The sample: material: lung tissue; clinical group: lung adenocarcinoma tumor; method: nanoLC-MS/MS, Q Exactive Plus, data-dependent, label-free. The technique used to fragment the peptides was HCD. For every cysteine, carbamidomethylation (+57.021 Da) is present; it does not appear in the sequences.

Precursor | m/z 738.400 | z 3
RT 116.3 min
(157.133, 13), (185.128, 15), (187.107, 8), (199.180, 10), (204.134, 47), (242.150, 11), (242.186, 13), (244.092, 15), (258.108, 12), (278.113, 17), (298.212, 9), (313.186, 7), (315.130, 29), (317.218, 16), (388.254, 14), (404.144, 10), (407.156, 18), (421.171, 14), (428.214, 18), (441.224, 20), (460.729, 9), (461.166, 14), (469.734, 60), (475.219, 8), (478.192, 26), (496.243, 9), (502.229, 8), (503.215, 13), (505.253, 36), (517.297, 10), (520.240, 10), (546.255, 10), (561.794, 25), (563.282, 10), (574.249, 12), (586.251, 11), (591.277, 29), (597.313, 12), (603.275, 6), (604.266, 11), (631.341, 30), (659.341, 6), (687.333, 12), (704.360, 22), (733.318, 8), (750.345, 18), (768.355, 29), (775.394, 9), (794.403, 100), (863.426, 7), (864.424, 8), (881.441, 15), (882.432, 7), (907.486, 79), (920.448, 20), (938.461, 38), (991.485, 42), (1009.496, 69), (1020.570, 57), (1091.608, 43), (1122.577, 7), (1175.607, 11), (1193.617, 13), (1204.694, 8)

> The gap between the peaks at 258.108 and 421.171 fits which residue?
The step is 163.063; tyrosine (Y) has residue mass 163.063 and matches it.

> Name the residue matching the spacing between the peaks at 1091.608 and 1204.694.
The distance between the peaks is 113.086, which fits the residue mass of leucine or isoleucine (L/I), 113.084.

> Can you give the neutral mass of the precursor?
2212.178 Da, from (m/z − 1.00728) × 3.

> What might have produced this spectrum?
{"QEYVTFLGALALIYNEALKG": "99%"}

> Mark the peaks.
internal AL-CO: 157.133
internal AL: 185.128
y2-NH3: 187.107
y2: 204.134
internal LGA: 242.150
internal LK: 242.186
internal NE: 244.092
b2: 258.108
internal YN: 278.113
internal LAL: 298.212
internal GALA: 313.186
internal NEA: 315.130
y3: 317.218
y4: 388.254
b3-NH3: 404.144
internal YNE: 407.156
b3: 421.171
internal NEAL: 428.214
internal YNEA: 478.192
b4-H2O: 502.229
b4-NH3: 503.215
y5: 517.297
b4: 520.240
b5-H2O: 603.275
y6: 631.341
b6-H2O: 750.345
b6: 768.355
y7: 794.403
b7-H2O: 863.426
b7-H2O 13C: 864.424
b7: 881.441
y8: 907.486
b8-H2O: 920.448
b8: 938.461
b9-H2O: 991.485
b9: 1009.496
y9: 1020.570
y10: 1091.608
b10: 1122.577
b11-H2O: 1175.607
b11: 1193.617
y11: 1204.694